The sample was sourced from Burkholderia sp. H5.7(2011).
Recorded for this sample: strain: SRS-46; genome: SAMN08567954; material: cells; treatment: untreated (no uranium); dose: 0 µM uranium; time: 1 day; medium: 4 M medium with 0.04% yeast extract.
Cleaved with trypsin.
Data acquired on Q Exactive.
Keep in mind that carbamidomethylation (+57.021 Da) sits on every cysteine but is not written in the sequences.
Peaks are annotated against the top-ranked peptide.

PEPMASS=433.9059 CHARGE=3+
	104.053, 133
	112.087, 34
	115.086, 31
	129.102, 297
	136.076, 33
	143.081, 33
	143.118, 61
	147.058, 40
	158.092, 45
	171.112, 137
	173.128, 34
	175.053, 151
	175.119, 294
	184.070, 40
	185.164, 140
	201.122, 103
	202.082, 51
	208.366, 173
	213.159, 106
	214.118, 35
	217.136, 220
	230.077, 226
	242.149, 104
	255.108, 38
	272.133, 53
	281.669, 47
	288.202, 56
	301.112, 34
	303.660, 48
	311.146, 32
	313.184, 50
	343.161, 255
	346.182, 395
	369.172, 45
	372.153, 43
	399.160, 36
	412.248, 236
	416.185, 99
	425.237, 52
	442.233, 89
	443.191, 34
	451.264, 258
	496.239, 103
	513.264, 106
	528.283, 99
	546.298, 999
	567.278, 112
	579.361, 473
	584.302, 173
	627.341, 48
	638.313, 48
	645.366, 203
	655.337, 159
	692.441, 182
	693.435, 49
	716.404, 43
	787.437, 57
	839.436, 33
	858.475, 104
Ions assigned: y1 (175.119), y3 (346.182), y5 (546.298), y6 (645.366), y7 (716.404), y8 (787.437), y9 (858.475), b2 (230.077), b3 (343.161), b4 (442.233), b5 (513.264), b6 (584.302), b7 (655.337), y1-NH3 (158.092), y2-NH3 (272.133), y4-NH3 (416.185), y5-H2O (528.283), b5-NH3 (496.239), b6-NH3 (567.278), b7-NH3 (638.313), a2 (202.082), a7 (627.341), int(AA-CO) (115.086), int(AA) (143.081), int(VA-CO) (143.118), int(VA) (171.112), int(LS-CO) (173.128), int(IV-CO) (185.164), int(LS) (201.122), int(IV) (213.159), int(AAA) (214.118), int(VAA) (242.149), int(VAAA) (313.184), imm R-NH3 (112.087)
Suggested sequence: NDIVAAAVLSGNR
Chance of being right: 0.50
Not ruled out: NDLVAAAVLSGNR (0.50)
I/L variants: identical fragment masses.